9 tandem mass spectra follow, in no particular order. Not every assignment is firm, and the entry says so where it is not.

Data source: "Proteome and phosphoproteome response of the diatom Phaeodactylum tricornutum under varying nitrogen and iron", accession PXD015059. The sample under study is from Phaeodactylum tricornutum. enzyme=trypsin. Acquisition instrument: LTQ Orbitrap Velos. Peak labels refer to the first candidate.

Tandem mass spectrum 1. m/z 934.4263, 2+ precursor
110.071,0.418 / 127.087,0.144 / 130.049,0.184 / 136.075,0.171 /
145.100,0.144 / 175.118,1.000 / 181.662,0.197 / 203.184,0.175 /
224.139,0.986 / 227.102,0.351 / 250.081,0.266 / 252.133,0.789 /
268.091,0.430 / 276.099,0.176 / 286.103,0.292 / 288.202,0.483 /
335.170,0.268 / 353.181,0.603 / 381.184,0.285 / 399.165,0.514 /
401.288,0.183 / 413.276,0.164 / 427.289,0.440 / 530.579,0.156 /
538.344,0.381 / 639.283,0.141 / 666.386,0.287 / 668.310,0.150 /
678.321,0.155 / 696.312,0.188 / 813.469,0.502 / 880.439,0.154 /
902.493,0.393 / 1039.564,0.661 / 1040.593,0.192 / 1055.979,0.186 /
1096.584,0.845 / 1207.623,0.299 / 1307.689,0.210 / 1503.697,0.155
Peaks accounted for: y1 at 175.118, y2 at 288.202, y3 at 401.288, y4 at 538.344, y6 at 813.469, y8 at 1039.564, y9 at 1096.584, b1 at 130.049, y10-NH3 at 1207.623, b3-H3PO4 at 286.103, int PEFQH at 639.283, Imm-H at 110.071
Sequences that fit: {"[Acetyl]-SSS[Phospho]LM[Oxidation]QGPEFQHILR": "tentative", "[Acetyl]-S[Phospho]SSLM[Oxidation]QGPEFQHILR": "speculative", "[Acetyl]-SS[Phospho]SLM[Oxidation]QGPEFQHILR": "speculative"}
Localization is not certain.
Species: Phaeodactylum tricornutum

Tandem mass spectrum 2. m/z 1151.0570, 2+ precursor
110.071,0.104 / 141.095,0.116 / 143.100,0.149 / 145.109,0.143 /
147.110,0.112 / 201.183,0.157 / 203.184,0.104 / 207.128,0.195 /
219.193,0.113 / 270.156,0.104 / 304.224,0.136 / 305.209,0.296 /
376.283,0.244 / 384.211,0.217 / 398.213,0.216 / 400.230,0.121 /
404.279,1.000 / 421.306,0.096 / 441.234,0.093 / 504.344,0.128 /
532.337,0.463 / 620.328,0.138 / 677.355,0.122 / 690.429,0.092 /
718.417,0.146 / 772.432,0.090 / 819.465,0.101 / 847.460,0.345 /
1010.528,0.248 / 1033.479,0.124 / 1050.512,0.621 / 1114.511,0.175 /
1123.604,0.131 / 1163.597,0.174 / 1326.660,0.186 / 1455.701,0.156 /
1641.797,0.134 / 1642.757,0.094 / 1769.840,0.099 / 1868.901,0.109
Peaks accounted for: y4 at 400.230, b1 at 404.279, b2 at 532.337, b3 at 718.417, b4 at 847.460, b5 at 1010.528, b6 at 1123.604, y6-CH4SO at 620.328, y10-CH4SO at 1114.511, a1 at 376.283, a2 at 504.344, a3 at 690.429, a4 at 819.465, Imm-H at 110.071, tag ion at 305.209
Sequences that fit: {"[iTRAQ8plex]-VQWEYLPYSM[Oxidation]HM[Oxidation]AGPR": "good"}
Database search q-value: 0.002; Species: Phaeodactylum tricornutum

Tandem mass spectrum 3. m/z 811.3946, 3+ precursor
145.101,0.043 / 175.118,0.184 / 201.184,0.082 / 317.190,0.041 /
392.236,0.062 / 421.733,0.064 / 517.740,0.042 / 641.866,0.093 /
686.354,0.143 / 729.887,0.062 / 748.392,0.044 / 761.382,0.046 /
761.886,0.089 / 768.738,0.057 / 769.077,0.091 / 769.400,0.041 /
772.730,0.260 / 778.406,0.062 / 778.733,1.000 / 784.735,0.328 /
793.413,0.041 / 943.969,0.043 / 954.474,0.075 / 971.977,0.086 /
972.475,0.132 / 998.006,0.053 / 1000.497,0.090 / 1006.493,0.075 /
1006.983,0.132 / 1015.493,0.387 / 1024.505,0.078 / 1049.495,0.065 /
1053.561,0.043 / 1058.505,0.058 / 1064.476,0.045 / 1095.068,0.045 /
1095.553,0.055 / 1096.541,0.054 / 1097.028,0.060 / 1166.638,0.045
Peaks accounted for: y1 at 175.118, y3 at 317.190, y7 at 686.354, y8^2 at 421.733, y12^2 at 641.866, y15^2 at 793.413, b1 at 392.236, b18^2 at 1058.505, y9-NH3 at 954.474, y10-NH3 at 1053.561, y11-NH3 at 1166.638, y20-H3PO4^2 at 971.977, b18-H2O^2 at 1049.495, precursor-H3PO4^3 at 778.733, y20-H3PO4^2 isotope at 972.475
Sequences that fit: {"[iTRAQ8plex]-SGGS[Phospho]SSSSEVLVERPSANAAR": "speculative", "[iTRAQ8plex]-SGGSSS[Phospho]SSEVLVERPSANAAR": "speculative", "[iTRAQ8plex]-SGGSS[Phospho]SSSEVLVERPSANAAR": "speculative"}
Localization is not certain.
Species: Phaeodactylum tricornutum

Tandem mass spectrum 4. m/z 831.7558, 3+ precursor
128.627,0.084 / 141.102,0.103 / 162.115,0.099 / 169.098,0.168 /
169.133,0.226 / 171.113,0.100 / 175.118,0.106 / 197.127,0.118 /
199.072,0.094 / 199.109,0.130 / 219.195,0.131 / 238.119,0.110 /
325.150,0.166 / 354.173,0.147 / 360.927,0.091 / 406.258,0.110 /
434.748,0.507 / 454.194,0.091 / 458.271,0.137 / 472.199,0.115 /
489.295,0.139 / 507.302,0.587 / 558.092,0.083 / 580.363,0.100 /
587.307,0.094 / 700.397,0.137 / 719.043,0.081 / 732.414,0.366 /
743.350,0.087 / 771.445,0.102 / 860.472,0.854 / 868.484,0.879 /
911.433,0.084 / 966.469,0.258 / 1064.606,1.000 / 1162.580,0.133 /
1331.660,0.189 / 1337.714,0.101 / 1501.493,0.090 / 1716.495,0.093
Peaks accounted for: y1 at 175.118, y10 at 1162.580, b1 at 406.258, b2 at 507.302, b4 at 732.414, b5 at 860.472, b10 at 1331.660, y4-H3PO4 at 458.271, y5-H3PO4 at 587.307, y6-H3PO4 at 700.397, y8-H3PO4 at 868.484, y8-H3PO4^2 at 434.748, y10-H3PO4 at 1064.606, b2-H2O at 489.295, int PA-CO at 141.102, int PA at 169.098, int PV-CO at 169.133, int PV at 197.127, int PQQ at 354.173, int PTGSE at 472.199
Sequences that fit: {"[iTRAQ8plex]-TTPQQPTGSEPVPALETIS[Phospho]R": "tentative", "[iTRAQ8plex]-TTPQQPTGSEPVPALET[Phospho]ISR": "tentative"}
Localization is not certain.
Species: Phaeodactylum tricornutum

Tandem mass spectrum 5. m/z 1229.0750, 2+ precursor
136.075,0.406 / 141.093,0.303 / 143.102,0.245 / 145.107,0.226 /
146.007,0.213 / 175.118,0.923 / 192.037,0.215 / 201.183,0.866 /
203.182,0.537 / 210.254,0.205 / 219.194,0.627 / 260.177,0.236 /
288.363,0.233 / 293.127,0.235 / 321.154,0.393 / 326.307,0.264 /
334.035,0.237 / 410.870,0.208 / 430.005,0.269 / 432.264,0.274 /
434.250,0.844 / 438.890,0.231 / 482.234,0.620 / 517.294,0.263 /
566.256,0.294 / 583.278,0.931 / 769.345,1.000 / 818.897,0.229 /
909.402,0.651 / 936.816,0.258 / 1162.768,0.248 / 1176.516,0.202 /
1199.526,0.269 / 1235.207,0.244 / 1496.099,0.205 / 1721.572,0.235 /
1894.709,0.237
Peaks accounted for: y1 at 175.118, y4 at 482.234, y5 at 583.278, y7 at 769.345, b1 at 434.250, y2-NH3 at 321.154, y5-NH3 at 566.256, b2-H3PO4 at 517.294, Imm-Y at 136.075
Sequences that fit: {"[iTRAQ8plex]-ET[Phospho]EK[iTRAQ8plex]YTM[Oxidation]TGETGSYR": "speculative", "[iTRAQ8plex]-ETEK[iTRAQ8plex]YTM[Oxidation]T[Phospho]GETGSYR": "speculative", "[iTRAQ8plex]-ETEK[iTRAQ8plex]YT[Phospho]M[Oxidation]TGETGSYR": "speculative", "[iTRAQ8plex]-ETEK[iTRAQ8plex]Y[Phospho]TM[Oxidation]TGETGSYR": "speculative"}
Localization is not certain.
Species: Phaeodactylum tricornutum

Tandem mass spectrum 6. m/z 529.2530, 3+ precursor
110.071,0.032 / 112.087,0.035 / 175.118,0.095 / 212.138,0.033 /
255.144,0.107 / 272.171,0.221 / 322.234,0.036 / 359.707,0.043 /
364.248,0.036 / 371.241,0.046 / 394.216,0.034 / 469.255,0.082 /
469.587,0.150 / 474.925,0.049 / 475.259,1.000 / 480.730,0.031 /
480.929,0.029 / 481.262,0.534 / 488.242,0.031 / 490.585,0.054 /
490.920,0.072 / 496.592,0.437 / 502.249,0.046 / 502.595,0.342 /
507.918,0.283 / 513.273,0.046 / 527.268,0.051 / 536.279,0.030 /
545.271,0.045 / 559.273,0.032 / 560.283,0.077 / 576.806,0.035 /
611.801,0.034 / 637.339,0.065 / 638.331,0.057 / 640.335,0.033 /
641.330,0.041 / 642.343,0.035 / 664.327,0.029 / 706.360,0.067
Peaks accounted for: y1 at 175.118, y2 at 272.171, y3 at 371.241, y5 at 637.339, y7^2 at 480.730, y2-NH3 at 255.144, y6-H3PO4 at 706.360, y8-H3PO4^2 at 475.259, b7-H3PO4^2 at 559.273, a1 at 364.248, precursor-H3PO4^3 at 496.592, precursor-CH4SO^3 at 507.918, Imm-H at 110.071, Imm-R-NH3 at 112.087
Sequences that fit: {"[iTRAQ8plex]-SM[Oxidation]SRS[Phospho]EHVPR": "fair", "[iTRAQ8plex]-S[Phospho]M[Oxidation]SRSEHVPR": "speculative", "[iTRAQ8plex]-SM[Oxidation]S[Phospho]RSEHVPR": "speculative"}
Localization is not certain.
Species: Phaeodactylum tricornutum

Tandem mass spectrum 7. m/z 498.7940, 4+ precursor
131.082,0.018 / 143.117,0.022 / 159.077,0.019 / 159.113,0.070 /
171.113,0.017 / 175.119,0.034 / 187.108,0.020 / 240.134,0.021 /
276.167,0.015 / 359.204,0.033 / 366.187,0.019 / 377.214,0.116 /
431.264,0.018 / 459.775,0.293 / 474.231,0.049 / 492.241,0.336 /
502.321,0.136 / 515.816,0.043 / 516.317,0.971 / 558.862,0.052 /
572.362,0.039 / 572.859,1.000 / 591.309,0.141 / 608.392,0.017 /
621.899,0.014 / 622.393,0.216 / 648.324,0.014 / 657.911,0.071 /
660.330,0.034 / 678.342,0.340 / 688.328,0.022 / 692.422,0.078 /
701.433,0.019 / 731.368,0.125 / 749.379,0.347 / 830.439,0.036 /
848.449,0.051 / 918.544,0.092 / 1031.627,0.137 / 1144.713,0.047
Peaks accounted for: y1 at 175.119, y2 at 276.167, y3 at 377.214, y4 at 492.241, y5 at 591.309, y6 at 678.342, y7 at 749.379, y8 at 848.449, b5^2 at 431.264, b6 at 918.544, b6^2 at 459.775, b7 at 1031.627, b7^2 at 516.317, b8 at 1144.713, b8^2 at 572.859, b9^2 at 622.393, b10^2 at 657.911, b11^2 at 701.433, y3-H2O at 359.204, y4-H2O at 474.231, y6-H2O at 660.330, y7-H2O at 731.368, y7-H2O^2 at 366.187, y8-H2O at 830.439, b11-H2O^2 at 692.422, int AS-CO at 131.082, int GL-CO at 143.117, int AS at 159.077, int SV-CO at 159.113, int GL at 171.113, int SV at 187.108
Sequences that fit: {"[iTRAQ8plex]-RPFGVGLLVASVDTTR": "firm"}
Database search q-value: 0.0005; Species: Phaeodactylum tricornutum

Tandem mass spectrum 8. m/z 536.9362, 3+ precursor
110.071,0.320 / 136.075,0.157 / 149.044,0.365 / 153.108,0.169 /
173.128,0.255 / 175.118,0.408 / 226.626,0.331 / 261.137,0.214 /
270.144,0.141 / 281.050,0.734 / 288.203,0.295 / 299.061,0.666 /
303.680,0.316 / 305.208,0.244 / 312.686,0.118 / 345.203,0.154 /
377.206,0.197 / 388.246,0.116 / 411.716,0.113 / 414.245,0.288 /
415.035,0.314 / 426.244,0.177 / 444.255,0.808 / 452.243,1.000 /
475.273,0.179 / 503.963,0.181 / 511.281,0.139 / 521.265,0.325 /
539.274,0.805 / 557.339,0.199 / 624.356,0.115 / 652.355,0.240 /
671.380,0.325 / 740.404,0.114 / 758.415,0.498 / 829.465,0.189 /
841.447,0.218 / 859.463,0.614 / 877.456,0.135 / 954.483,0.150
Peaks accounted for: y1 at 175.118, y2 at 288.203, b1 at 452.243, b2 at 539.274, b3 at 652.355, b6 at 954.483, y4-H3PO4 at 444.255, y5-H3PO4 at 557.339, y6-H3PO4 at 671.380, y7-H3PO4 at 758.415, y8-H3PO4 at 859.463, b2-H2O at 521.265, a2 at 511.281, a3 at 624.356, tag ion at 305.208
Sequences that fit: {"[iTRAQ8plex]-M[Oxidation]SITSNISS[Phospho]IR": "fair", "[iTRAQ8plex]-M[Oxidation]SITSNIS[Phospho]SIR": "speculative"}
Localization is not certain.
Species: Phaeodactylum tricornutum

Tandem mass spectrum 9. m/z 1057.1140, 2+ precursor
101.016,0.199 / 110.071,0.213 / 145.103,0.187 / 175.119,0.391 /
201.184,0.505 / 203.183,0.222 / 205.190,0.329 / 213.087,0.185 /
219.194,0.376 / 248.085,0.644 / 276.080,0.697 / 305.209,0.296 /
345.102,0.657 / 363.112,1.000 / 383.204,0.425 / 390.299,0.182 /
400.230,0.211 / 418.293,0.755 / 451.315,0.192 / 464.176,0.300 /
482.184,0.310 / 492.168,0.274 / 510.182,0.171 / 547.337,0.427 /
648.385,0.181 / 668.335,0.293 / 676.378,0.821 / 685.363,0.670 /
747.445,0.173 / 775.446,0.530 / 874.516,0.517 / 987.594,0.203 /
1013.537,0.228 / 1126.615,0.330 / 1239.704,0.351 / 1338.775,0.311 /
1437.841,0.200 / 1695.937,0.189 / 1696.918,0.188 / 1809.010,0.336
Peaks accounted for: y1 at 175.119, y3 at 400.230, y6 at 685.363, y9 at 1013.537, y10 at 1126.615, y11 at 1239.704, y12 at 1338.775, y13 at 1437.841, y15 at 1695.937, b1 at 418.293, b2 at 547.337, b3 at 676.378, b4 at 775.446, b5 at 874.516, b6 at 987.594, y3-NH3 at 383.204, y6-NH3 at 668.335, a1 at 390.299, a3 at 648.385
Sequences that fit: {"[iTRAQ8plex]-LEEVVILNTIPTSPQR": "firm"}
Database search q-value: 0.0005; Species: Phaeodactylum tricornutum